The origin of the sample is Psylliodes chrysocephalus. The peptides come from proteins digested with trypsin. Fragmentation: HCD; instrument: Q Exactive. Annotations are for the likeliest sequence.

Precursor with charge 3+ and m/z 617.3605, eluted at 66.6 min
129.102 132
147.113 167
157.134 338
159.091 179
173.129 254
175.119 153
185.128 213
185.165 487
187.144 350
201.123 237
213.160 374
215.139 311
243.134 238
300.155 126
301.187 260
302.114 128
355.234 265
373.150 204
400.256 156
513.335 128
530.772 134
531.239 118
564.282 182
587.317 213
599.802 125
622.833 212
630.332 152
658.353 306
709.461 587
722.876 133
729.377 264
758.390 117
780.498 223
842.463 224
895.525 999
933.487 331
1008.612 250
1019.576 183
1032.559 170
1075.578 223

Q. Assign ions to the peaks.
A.
mz,ion
129.102,y1-H2O
147.113,y1
185.165,a2
213.160,b2
300.155,int(IDA)
301.187,y3
355.234,y7++
400.256,y4
513.335,y5
709.461,y7
729.377,b7
780.498,y8
842.463,b8
895.525,y9
1008.612,y10

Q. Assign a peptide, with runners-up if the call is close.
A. LVVSSENLIDAPVIVGPK
Match probability: 99%

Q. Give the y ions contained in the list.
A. y1, y3, y4, y5, y7, y8, y9 and y10.

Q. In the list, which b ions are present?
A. b2, b7 and b8.

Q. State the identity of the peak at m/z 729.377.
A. At m/z 729.377 the ion is b7, which denotes the first 7 residues (LVVSSEN), charge 1+.